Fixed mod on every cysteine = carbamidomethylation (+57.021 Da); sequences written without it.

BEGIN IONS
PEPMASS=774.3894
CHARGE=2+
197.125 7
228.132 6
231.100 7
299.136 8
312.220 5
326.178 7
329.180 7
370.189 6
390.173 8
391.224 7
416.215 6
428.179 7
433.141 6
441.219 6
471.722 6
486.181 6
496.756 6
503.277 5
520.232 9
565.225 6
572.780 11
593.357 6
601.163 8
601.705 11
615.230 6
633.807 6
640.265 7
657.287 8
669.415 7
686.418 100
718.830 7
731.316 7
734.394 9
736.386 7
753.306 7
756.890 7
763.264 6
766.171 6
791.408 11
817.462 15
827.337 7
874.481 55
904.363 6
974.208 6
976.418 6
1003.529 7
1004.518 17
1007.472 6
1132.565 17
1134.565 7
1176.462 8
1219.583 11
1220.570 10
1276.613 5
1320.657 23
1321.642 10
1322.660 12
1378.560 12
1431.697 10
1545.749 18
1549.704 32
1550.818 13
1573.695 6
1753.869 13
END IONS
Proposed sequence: VQTSEEGMPLSTIR
Conf.: 99%
PTMs: none | Precursor mass error: -1.2 ppm | From protein: Cyclin-dependent kinase 6 (Cdk6, Q64261) | Residues: 47-60 | Stretches of unproven order: V1-Q2, P9-R14
Annotated peaks: {"686.418": "y6", "874.481": "y8", "1320.657": "y12", "1132.565": "y10", "817.462": "y7", "1219.583": "y11", "1431.697": "y13-NH3", "1003.529": "y9", "731.316": "b7", "329.180": "b3", "416.215": "b4", "228.132": "b2"}

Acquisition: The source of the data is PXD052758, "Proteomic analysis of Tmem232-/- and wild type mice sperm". This sample is of Mus musculus origin. Conditions of this sample: material: sperm from caudal epididymis; time: 8 weeks old; multiplexed genotypes: Tmem232 knockout and wild type. Cleavage enzyme: trypsin. The mass spectrometer was timsTOF Pro. The peak lists were processed by MaxQuant, which moves fragments of known charge to their 1+ m/z.